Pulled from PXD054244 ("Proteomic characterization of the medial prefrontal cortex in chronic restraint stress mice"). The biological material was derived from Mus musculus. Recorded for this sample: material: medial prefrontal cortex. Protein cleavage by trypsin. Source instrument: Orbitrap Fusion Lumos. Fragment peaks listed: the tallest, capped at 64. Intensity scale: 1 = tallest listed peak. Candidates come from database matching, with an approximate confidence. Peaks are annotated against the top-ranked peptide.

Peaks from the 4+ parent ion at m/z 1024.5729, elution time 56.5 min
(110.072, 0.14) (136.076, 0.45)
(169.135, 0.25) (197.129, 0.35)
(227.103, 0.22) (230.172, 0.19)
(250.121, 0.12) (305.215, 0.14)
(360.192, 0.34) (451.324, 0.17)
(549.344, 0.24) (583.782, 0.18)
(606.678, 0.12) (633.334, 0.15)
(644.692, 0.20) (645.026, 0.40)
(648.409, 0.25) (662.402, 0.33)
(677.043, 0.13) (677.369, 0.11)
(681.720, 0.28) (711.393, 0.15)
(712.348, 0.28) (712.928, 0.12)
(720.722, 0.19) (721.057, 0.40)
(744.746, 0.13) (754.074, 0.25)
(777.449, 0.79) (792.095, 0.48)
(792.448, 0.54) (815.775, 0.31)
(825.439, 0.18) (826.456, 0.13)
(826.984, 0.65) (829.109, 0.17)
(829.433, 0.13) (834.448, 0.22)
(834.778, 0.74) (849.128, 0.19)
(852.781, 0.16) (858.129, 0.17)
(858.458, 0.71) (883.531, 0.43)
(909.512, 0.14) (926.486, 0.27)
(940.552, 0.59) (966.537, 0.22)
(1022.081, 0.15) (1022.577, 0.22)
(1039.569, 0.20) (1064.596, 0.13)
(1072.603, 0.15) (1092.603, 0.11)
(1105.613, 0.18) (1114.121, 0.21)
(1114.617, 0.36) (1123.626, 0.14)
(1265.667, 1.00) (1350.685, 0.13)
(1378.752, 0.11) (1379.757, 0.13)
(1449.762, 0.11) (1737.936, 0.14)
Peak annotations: 110.072 [imm(H)], 136.076 [imm(Y)], 169.135 [int PV-CO], 197.129 [int PV], 227.103 [int PE], 305.215 [whole tag], 360.192 [int PVY], 549.344 [b2], 633.334 [y12^2], 648.409 [b3], 662.402 [b6^2], 712.348 [y7], 712.928 [b7^2], 777.449 [b8^2], 825.439 [y8], 826.984 [b9^2], 883.531 [b10^2], 926.486 [y9], 940.552 [b11^2], 1022.081 [b12^2], 1022.577 [b12^2 M+1], 1039.569 [y10], 1072.603 [b13^2], 1114.121 [b14-H2O^2], 1114.617 [b14-NH3^2], 1265.667 [y12], 1378.752 [y13], 1379.757 [y13 M+1], 1737.936 [y16]
Assignment: (tmtpro)-MLVQDK(tmtpro)TEVLNYTTIPVYLPEITIGAHQGSR [0.99]
Mods: a TMTpro tag on the N-terminus and a TMTpro tag on K6 | Mass error: +6.2 ppm | From protein: NADH dehydrogenase [ubiquinone] 1 alpha subcomplex subunit 10, mitochondrial (Ndufa10, Q99LC3) | Taxon: Mus musculus